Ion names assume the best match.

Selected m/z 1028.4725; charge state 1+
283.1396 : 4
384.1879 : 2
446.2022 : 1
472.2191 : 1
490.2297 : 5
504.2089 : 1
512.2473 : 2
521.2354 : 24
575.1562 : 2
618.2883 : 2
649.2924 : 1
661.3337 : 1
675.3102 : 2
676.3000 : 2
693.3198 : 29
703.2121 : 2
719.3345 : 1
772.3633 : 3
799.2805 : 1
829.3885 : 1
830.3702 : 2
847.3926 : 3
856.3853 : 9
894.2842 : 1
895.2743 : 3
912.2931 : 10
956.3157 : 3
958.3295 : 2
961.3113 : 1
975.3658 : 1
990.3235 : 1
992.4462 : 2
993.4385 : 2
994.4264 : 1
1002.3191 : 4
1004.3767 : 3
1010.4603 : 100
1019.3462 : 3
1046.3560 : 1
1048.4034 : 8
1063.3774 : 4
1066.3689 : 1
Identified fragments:
693.3198 y6
856.3853 y7 +Y
490.2297 b5
618.2883 b6 +Q
719.3345 b7 +T
847.3926 b8 +Q
521.2354 y4-H2O
675.3102 y6-H2O
676.3000 y6-NH3
472.2191 b5-H2O
829.3885 b8-H2O
830.3702 b8-NH3
1010.4603 precursor-H2O
283.1396 PGQ internal
384.1879 PGQT internal
446.2022 YPGQ internal
512.2473 PGQTQ internal
Best match: TAYPGQTQY
Match confidence: very high, 99%
Error: +4.0 ppm
Bonds covered: 6 of 8
Protein match: Protein phosphatase EYA3 (EYA3, Q99504)
Location: 88-96
Protein's organism: Homo sapiens
Measured neutral mass: 1027.465 Da
Residues the ladder does not order: T1-A2, P4-G5

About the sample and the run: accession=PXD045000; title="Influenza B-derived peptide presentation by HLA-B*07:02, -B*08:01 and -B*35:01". The specimen is from Homo sapiens. These peptides were analyzed without prior protease digestion. Run on Q Exactive.